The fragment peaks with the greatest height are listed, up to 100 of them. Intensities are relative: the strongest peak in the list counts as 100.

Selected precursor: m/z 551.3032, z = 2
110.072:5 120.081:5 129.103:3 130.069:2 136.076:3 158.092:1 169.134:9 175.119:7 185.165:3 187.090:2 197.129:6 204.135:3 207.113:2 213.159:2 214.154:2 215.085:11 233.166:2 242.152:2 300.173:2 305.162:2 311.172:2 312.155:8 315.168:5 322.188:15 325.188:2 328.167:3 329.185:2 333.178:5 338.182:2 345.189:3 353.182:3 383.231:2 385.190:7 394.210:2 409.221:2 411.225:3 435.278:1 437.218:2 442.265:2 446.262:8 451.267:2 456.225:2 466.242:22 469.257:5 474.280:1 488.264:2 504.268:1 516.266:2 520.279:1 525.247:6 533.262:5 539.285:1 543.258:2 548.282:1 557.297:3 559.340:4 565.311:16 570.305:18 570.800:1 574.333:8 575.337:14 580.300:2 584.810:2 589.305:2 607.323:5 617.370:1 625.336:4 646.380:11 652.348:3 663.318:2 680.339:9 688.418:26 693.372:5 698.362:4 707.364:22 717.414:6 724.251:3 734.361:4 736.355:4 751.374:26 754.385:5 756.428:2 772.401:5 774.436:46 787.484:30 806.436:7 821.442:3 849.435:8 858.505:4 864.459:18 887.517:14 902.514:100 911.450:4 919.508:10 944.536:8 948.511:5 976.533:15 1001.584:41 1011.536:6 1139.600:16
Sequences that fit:
* (+26)-MGLGASLLEGK (90%)
PTMs: an acetaldehyde adduct on the N-terminus | Mass error: +1.7 ppm | Share of listed intensity explained: 20% | Cleavages seen: 9 of 10 | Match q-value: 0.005 | Observed mass: 1100.592 Da
Annotation: 774.436: y8; 887.517: y9; 215.085: b2; 646.380: y6; 944.536: y10; 446.262: y4; 385.190: b4; 717.414: y7; 525.247: b6-18; 315.168: y3-18; 333.178: y3; 559.340: y5; 328.167: b3; 204.135: y2; 129.103: y1-18; 756.428: y8-18; 130.069: a1; 187.090: a2; 456.225: b5; 543.258: b6; 300.173: a3

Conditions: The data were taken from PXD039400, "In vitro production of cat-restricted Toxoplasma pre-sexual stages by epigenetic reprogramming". The study covers Homo sapiens and Toxoplasma gondii RH. Recorded for this sample: strain: RH AP2XII-1 mAID / AP2XI-2 mAID; material: infected human foreskin fibroblast cells; genotype: AP2XII-1 and AP2XI-2 conditional double knockdown (auxin-inducible degron); treatment: indole-3-acetic acid (AP2 depletion); time: 48 h; medium: DMEM with 10% fetal bovine serum. For digestion, trypsin was used. Instrument | Q Exactive HF.